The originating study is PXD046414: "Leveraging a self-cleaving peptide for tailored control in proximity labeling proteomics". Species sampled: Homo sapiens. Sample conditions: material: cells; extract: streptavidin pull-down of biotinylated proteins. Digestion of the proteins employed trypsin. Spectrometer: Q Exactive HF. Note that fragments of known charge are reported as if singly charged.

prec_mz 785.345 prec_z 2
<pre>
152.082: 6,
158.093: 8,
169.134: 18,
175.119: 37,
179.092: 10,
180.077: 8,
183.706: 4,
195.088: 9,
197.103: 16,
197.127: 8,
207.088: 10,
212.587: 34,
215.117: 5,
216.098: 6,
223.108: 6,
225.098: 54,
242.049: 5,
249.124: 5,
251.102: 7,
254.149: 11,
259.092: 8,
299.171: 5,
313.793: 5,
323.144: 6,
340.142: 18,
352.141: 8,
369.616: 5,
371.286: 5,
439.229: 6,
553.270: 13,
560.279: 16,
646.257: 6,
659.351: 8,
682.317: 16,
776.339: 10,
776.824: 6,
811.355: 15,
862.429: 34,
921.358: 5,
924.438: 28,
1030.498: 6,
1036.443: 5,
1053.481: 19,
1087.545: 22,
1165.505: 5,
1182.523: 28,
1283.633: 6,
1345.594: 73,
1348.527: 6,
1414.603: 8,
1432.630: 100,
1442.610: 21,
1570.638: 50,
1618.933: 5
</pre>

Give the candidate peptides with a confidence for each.
  HSYEELEENYTR [confident]

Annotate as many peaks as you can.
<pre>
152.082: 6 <unassigned>,
158.093: 8 <y1-NH3>,
169.134: 18 <unassigned>,
175.119: 37 <y1>,
179.092: 10 <unassigned>,
180.077: 8 <unassigned>,
183.706: 4 <unassigned>,
195.088: 9 <unassigned>,
197.103: 16 <a2>,
197.127: 8 <unassigned>,
207.088: 10 <b2-H2O>,
212.587: 34 <unassigned>,
215.117: 5 <unassigned>,
216.098: 6 <unassigned>,
223.108: 6 <internal-SY-CO>,
225.098: 54 <b2>,
242.049: 5 <unassigned>,
249.124: 5 <unassigned>,
251.102: 7 <internal-SY>,
254.149: 11 <unassigned>,
259.092: 8 <internal-EE>,
299.171: 5 <unassigned>,
313.793: 5 <unassigned>,
323.144: 6 <unassigned>,
340.142: 18 <unassigned>,
352.141: 8 <unassigned>,
369.616: 5 <unassigned>,
371.286: 5 <unassigned>,
439.229: 6 <y3>,
553.270: 13 <y4>,
560.279: 16 <unassigned>,
646.257: 6 <b5>,
659.351: 8 <unassigned>,
682.317: 16 <y5>,
776.339: 10 <parent-H2O++>,
776.824: 6 <parent-NH3++>,
811.355: 15 <y6>,
862.429: 34 <unassigned>,
921.358: 5 <unassigned>,
924.438: 28 <y7>,
1030.498: 6 <unassigned>,
1036.443: 5 <y8-NH3>,
1053.481: 19 <y8>,
1087.545: 22 <unassigned>,
1165.505: 5 <y9-NH3>,
1182.523: 28 <y9>,
1283.633: 6 <unassigned>,
1345.594: 73 <y10>,
1348.527: 6 <unassigned>,
1414.603: 8 <y11-H2O>,
1432.630: 100 <y11>,
1442.610: 21 <unassigned>,
1570.638: 50 <unassigned>,
1618.933: 5 <unassigned>
</pre>

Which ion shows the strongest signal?
m/z 1432.630 is y11: the last 11 residues (SYEELEENYTR), charge 1+.

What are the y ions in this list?
y1, y3, y4, y5, y6, y7, y8, y9, y10 and y11.

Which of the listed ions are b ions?
b2 and b5.